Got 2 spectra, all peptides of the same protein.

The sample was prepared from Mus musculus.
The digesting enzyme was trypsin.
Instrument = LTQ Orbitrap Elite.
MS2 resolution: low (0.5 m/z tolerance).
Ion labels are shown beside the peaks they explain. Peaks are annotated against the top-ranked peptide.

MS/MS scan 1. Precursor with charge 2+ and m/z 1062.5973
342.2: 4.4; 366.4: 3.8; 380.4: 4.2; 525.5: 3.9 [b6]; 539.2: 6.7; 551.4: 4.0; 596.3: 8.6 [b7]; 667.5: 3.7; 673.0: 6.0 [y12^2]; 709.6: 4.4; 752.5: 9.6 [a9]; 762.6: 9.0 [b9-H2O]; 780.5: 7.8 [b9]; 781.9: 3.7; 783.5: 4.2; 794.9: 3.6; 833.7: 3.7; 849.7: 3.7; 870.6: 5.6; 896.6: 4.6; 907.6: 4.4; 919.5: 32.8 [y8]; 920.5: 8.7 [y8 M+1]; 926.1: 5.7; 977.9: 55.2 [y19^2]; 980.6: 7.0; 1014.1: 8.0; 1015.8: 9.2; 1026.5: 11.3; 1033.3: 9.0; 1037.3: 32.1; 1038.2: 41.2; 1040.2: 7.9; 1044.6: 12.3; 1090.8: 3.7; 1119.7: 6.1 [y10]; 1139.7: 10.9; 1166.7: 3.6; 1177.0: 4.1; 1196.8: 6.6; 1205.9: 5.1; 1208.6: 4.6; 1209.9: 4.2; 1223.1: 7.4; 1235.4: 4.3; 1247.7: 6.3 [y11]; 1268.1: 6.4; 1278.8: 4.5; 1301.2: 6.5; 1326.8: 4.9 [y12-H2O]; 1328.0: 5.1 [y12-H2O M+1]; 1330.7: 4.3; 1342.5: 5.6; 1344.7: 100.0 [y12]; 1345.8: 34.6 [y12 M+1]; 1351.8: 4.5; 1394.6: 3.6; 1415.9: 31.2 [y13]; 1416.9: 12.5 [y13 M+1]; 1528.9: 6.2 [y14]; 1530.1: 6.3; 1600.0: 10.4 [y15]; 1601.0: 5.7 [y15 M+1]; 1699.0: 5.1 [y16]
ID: GLPSAVALAPQTVPVEK(+8.01)DTSK(+8.01)
Estimated confidence: 99%

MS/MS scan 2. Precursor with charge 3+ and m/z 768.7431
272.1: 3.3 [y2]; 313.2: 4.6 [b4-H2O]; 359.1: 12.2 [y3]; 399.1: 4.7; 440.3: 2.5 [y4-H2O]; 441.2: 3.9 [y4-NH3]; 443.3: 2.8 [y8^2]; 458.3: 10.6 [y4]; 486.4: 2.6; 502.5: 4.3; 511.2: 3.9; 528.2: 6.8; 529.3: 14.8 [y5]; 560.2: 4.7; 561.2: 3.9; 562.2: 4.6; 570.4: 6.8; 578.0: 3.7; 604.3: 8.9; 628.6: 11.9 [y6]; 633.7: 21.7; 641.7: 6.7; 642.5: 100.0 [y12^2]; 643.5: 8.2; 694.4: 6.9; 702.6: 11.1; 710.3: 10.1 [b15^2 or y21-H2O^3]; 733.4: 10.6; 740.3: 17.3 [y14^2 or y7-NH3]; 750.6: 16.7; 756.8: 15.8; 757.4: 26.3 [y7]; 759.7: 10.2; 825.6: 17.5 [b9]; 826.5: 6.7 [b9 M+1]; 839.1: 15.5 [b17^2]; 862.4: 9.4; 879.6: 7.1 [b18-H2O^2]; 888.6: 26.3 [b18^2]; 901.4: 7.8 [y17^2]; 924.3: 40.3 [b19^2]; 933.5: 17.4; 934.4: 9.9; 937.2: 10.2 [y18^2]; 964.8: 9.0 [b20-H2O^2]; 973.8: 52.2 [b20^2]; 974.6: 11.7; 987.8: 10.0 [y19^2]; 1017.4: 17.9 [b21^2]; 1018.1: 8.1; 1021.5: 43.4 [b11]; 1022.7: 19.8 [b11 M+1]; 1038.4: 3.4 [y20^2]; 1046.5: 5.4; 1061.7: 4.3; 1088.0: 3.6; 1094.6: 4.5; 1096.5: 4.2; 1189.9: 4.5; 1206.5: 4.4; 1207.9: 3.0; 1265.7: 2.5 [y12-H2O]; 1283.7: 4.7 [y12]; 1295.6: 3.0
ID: ASATTASK(+8.01)VPVPAETQEVAVSSR(+10.01)
Estimated confidence: 99%

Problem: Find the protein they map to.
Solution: Nascent polypeptide-associated complex subunit alpha, muscle-specific form (Naca, P70670).